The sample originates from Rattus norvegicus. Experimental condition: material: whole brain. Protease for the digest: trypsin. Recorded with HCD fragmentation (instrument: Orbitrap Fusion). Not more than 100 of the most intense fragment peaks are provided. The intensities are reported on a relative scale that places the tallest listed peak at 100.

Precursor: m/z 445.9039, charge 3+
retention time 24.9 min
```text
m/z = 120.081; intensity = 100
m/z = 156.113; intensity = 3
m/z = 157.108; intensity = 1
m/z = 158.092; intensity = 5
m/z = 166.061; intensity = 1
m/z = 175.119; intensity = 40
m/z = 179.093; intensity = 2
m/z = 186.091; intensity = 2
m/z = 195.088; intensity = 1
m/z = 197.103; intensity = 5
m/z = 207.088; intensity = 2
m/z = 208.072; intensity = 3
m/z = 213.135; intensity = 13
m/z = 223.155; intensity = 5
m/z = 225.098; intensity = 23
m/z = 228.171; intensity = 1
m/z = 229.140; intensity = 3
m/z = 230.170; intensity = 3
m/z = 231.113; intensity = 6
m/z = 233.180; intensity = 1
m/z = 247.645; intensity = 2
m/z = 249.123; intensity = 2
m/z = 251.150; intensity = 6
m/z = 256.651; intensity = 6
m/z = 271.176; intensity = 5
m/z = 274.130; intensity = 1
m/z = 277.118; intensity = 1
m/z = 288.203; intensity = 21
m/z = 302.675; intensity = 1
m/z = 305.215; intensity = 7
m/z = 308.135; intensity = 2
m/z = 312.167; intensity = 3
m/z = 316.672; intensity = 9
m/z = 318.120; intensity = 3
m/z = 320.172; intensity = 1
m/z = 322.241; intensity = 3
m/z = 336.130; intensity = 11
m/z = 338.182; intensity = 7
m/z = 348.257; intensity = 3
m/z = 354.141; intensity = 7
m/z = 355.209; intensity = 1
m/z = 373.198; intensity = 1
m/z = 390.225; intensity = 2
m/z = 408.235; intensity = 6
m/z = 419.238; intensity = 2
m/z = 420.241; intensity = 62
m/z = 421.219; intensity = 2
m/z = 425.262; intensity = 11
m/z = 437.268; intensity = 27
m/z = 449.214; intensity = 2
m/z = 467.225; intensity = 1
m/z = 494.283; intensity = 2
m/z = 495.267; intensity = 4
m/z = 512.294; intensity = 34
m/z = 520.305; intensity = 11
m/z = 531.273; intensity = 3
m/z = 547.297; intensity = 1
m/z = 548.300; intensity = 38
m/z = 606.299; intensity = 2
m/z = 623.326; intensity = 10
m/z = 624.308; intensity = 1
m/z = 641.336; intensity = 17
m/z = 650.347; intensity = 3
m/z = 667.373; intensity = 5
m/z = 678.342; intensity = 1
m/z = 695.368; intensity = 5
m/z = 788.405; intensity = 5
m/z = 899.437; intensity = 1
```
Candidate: (+304.21)-DQFESHLR [99%]
Molecular formula: C52[13C]7H91N15[15N]2O18
Error: -0.4 ppm
Share of listed intensity explained: 84%
Protein match: Acid ceramidase (Asah1, Q6P7S1)
Peak labels:
ion	m/z
imm(F)	120.08
y1-H2O	157.11
y1-NH3	158.09
y1	175.12
int SH-CO	197.10
int SH-H2O	207.09
y3++	213.14
int HL-CO	223.16
int SH	225.10
y4-H2O++	247.65
int FE-CO	249.12
int HL	251.15
y4++	256.65
y2-NH3	271.18
int FE	277.12
y2	288.20
intact tag	305.22
y5-H2O++	312.17
int SHL-H2O	320.17
int ESH-H2O	336.13
int SHL	338.18
int ESH	354.14
y3-NH3	408.24
b1	420.24
y3	425.26
int ESHL	467.23
y4-H2O	494.28
y4-NH3	495.27
y4	512.29
a2	520.31
b2-NH3	531.27
b2	548.30
y5-H2O	623.33
y5-NH3	624.31
y5	641.34
a3	667.37
b3-NH3	678.34
b3	695.37
y6	788.41
y7-NH3	899.44